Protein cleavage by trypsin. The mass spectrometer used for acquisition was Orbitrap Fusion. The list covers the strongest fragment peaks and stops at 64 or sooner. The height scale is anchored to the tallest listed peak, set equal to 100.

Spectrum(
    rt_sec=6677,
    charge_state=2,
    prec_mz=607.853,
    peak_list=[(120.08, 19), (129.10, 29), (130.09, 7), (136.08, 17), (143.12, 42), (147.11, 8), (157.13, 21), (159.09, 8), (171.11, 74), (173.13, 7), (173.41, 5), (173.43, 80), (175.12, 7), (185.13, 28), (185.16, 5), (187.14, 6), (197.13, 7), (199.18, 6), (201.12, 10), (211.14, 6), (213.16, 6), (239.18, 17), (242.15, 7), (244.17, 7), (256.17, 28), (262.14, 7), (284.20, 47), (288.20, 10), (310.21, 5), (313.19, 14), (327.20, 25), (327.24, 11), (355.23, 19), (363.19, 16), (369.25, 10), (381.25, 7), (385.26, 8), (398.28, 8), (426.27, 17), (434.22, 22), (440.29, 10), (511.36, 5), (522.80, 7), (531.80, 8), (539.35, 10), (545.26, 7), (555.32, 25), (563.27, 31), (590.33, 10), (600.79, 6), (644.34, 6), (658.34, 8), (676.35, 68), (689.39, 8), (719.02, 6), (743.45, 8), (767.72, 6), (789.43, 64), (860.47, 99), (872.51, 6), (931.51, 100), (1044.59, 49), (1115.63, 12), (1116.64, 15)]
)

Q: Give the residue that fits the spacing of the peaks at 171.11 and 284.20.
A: Gap 113.09: leucine or isoleucine (L/I), residue mass 113.08.

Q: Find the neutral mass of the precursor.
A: 1213.691 Da, obtained as 2 × (m/z − 1.00728).

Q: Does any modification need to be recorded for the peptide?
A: No, nothing to report.

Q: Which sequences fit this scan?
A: VALAALIEATDK
Posterior probability: 0.99

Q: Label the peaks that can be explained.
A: y1-H2O = 129.10; y1-NH3 = 130.09; a2 = 143.12; y1 = 147.11; int AL-CO = 157.13; b2 = 171.11; int AL = 185.13; int ALA = 256.17; y2 = 262.14; b3 = 284.20; int ALAA = 327.20; a4 = 327.24; b4 = 355.23; y3 = 363.19; int LAAL = 369.25; a5 = 398.28; b5 = 426.27; y4 = 434.22; a6 = 511.36; y10^2+ = 522.80; b6 = 539.35; y5-H2O = 545.26; y5 = 563.27; y6-H2O = 658.34; y6 = 676.35; y7 = 789.43; y8 = 860.47; y9 = 931.51; y10 = 1044.59; y11 = 1115.63; y11 13C = 1116.64

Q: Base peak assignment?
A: mz=931.51; ion=y9; description=the last 9 residues (AALIEATDK), charge 1+

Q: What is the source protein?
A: Glutamate--ammonia ligase, catalytic domain protein (glnA, C0CU24, [Clostridium] asparagiforme), residues 644 to 655.